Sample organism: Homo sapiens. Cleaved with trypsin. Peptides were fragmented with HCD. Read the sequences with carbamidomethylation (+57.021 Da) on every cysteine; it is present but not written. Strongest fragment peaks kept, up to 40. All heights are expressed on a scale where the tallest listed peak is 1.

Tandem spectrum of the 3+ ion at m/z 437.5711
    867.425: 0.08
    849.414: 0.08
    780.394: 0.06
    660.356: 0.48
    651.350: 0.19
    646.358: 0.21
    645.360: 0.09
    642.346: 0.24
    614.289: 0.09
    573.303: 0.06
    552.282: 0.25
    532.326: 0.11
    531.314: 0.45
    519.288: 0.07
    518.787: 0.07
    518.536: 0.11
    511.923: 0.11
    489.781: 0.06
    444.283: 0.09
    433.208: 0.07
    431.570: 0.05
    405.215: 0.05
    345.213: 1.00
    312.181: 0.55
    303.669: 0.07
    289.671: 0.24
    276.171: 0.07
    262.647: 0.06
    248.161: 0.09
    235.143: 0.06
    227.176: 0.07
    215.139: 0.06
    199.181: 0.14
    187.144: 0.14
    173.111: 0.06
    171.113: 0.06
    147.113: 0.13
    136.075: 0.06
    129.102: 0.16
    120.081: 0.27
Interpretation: FKEFVQ(+0.98)SVPTK [0.99]
Molecular formula: C62H95N13O18
Theoretical neutral mass: 1309.6918 Da
Intensity explained: 60%
Protein match: ADP-ribosylation factor-like protein 4D (ARL4D, P49703)
Residues: 43-53
Neutral mass: 1309.691 Da
Order taken from the database: F1-K2
Fragment ions:
147.11	y1
248.16	y2
345.21	y3
173.11	y3++
444.28	y4
531.31	y5
660.36	y6
276.17	b2
405.22	b3
552.28	b4
651.35	b5
780.39	b6
867.43	b7
129.10	y1-H2O
642.35	y6-H2O
849.41	b7-H2O
431.57	p-H2O+++
120.08	Imm-F